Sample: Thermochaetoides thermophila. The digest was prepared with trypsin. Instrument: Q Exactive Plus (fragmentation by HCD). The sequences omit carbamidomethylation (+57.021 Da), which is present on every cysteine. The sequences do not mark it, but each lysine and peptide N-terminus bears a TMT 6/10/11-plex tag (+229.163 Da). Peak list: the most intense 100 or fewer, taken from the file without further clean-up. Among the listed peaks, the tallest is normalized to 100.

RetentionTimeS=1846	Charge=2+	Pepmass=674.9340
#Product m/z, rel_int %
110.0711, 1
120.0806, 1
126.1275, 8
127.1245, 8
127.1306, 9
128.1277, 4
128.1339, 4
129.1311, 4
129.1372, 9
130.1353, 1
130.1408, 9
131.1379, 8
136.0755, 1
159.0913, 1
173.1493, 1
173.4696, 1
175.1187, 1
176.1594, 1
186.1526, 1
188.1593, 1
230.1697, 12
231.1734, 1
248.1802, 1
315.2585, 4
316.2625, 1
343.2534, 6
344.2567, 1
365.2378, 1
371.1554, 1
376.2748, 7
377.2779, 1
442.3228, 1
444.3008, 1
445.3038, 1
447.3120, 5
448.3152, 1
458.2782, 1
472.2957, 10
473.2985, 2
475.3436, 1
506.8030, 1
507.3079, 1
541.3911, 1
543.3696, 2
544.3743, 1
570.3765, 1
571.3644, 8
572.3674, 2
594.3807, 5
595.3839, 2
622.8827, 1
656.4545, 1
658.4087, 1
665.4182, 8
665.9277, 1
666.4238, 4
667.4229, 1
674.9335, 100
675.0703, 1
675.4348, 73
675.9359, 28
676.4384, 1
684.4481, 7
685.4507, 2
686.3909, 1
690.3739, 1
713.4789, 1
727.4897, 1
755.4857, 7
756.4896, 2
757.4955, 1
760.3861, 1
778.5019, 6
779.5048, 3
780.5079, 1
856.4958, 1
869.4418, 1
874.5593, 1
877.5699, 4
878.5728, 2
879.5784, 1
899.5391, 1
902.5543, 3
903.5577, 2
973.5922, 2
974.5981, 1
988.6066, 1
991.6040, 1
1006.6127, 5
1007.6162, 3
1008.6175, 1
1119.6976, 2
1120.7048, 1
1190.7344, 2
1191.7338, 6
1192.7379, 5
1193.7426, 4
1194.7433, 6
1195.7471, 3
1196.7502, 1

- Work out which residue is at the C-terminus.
  Lysine, i.e. K.

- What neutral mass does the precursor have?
  The m/z less the proton mass (1.00728), all multiplied by 2, is 1347.853 Da.

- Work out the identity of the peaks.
  376.2748  y1 +K
447.3120  y2 +A
594.3807  y3 +F
665.4182  y4 +A
778.5019  y5 +L
877.5699  y6 +V
1006.6127  y7 +E
343.2534  b1 +I
472.2957  b2 +E
571.3644  b3 +V
684.4481  b4 +L
755.4857  b5 +A
902.5543  b6 +F
973.5922  b7 +A
988.6066  y7-18
315.2585  a1
444.3008  a2
543.3696  a3
656.4545  a4
727.4897  a5
874.5593  a6
674.9335  parent^2
120.0806  imm F
230.1697  intact tag
126.1275  reporter
127.1245  reporter
127.1306  reporter
128.1277  reporter
128.1339  reporter
129.1311  reporter
129.1372  reporter
130.1353  reporter
130.1408  reporter
131.1379  reporter
231.1734  intact tag+i
316.2625  a1+i
344.2567  b1+i
377.2779  y1+i
445.3038  a2+i
448.3152  y2+i
473.2985  b2+i
544.3743  a3+i
572.3674  b3+i
595.3839  y3+i
666.4238  y4+i
667.4229  y4+2i
675.4348  parent^2+i
675.9359  parent^2+2i
676.4384  parent^2+3i
685.4507  b4+i
756.4896  b5+i
757.4955  b5+2i
779.5048  y5+i
780.5079  y5+2i
878.5728  y6+i
879.5784  y6+2i
903.5577  b6+i
974.5981  b7+i
1007.6162  y7+i
1008.6175  y7+2i

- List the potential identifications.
  #1 IEVLAFAK, 99%